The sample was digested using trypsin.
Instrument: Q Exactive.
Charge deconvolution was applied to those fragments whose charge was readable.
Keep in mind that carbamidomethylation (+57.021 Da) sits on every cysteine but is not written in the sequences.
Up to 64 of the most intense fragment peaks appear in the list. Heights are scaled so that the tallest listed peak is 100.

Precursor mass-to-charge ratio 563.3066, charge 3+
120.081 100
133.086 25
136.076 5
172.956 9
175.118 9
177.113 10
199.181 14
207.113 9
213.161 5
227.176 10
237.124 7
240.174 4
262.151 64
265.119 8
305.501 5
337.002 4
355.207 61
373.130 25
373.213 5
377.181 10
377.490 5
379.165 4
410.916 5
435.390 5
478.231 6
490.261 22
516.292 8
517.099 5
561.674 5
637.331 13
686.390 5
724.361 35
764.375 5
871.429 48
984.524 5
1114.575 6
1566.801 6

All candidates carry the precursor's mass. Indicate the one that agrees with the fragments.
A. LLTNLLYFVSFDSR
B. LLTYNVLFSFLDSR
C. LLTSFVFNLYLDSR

B, peptide LLTYNVLFSFLDSR. Totals of matched b and y ions: 4 for A, 9 for B and 6 for C.

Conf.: secure
Peaks accounted for: imm. F = 120.081, y2 = 262.151, y7 = 871.429, y6 = 724.361, y4 = 490.261, a2 = 199.181, y5 = 637.331, b2 = 227.176, y3 = 377.181, y1 = 175.118, internal TY = 265.119, y4-NH3^2+ = 237.124, internal TYNV = 478.231, b6-H2O = 686.390, y8 = 984.524, imm. Y = 136.076, internal VL = 213.161